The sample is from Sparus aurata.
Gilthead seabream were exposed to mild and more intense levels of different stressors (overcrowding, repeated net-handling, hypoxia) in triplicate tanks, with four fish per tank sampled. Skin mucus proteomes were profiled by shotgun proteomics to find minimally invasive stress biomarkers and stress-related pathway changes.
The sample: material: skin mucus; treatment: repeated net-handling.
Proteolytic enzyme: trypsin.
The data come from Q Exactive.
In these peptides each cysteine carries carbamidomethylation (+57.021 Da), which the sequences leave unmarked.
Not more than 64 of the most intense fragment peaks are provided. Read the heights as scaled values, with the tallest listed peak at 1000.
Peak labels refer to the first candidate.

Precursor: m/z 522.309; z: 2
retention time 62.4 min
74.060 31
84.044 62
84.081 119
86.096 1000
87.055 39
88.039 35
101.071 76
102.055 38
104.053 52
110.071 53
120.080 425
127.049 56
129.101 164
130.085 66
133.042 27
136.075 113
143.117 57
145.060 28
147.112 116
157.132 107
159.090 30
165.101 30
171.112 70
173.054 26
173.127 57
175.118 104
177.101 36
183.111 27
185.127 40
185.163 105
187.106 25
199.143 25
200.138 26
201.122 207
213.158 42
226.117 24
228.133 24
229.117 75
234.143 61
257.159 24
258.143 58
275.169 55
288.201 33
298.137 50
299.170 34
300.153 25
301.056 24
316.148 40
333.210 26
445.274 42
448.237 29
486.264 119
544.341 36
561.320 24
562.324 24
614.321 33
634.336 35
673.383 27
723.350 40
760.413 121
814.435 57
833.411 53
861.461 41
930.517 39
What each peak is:
y1: 147.112
y2: 275.169
y4: 445.274
y5: 544.341
y6: 673.383
y7: 760.413
y9: 930.517
b2: 171.112
y1-H2O: 129.101
y1-NH3: 130.085
y2-H2O: 257.159
y2-NH3: 258.143
a2: 143.117
int. SEV-H2O: 298.137
int. GIQ: 299.170
int. SEV: 316.148
immonium E-H2O: 84.044
immonium K-NH3: 84.081
immonium L/I: 86.096
immonium Q: 101.071
immonium E: 102.055
Potential peptides:
1. LGISEVGIQK | 0.99
Calculated monoisotopic mass: 1042.6023 Da; Backbone bonds with an ion: 8 of 9; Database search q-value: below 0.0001; Protein match: Leucine rich repeat and sterile alpha motif containing 1 (LRSAM1, A0A671V291); Location: 603-612; Order not fixed by the main ion series: G7-I8